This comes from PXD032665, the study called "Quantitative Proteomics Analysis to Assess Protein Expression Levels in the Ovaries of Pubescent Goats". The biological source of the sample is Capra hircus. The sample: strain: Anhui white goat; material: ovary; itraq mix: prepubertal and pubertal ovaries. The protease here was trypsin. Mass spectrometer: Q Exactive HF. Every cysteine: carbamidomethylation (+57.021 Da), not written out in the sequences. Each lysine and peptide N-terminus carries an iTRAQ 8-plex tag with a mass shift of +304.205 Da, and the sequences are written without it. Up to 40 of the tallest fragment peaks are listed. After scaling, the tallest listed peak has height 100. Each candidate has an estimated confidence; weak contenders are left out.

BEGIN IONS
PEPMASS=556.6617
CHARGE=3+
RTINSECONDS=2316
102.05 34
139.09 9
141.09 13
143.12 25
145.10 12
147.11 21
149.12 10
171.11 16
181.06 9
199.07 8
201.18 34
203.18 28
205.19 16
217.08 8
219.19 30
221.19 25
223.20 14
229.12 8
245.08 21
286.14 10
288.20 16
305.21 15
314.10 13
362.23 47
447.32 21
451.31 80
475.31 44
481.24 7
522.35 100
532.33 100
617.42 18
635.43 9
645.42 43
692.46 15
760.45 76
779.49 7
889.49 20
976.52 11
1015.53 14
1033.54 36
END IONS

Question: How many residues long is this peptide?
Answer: 11 residues long.

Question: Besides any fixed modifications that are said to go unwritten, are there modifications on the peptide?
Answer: The answer is no.

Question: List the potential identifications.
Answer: GLGLDESGLAK
ID confidence: confident, 99%

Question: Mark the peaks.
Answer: 522.35 (y_2); 532.33 (b_3); 451.31 (y_1); 760.45 (b_5); 362.23 (b_1); 475.31 (b_2); 645.42 (b_4); 1033.54 (b_8); 102.05 (E immonium); 143.12 (int. LG-CO); 447.32 (a_2); 245.08 (int. DE); 889.49 (b_6); 617.42 (y_3-H2O); 171.11 (int. LG); 692.46 (y_4); 1015.53 (b_8-H2O); 976.52 (b_7); 286.14 (int. GLD); 635.43 (y_3); 217.08 (int. ES); 229.12 (int. LD); 199.07 (int. ES-H2O); 779.49 (y_5)

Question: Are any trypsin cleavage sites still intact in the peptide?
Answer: Zero missed sites.

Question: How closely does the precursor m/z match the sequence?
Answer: Calculation gives m/z 556.6644, hence an error of -4.9 ppm.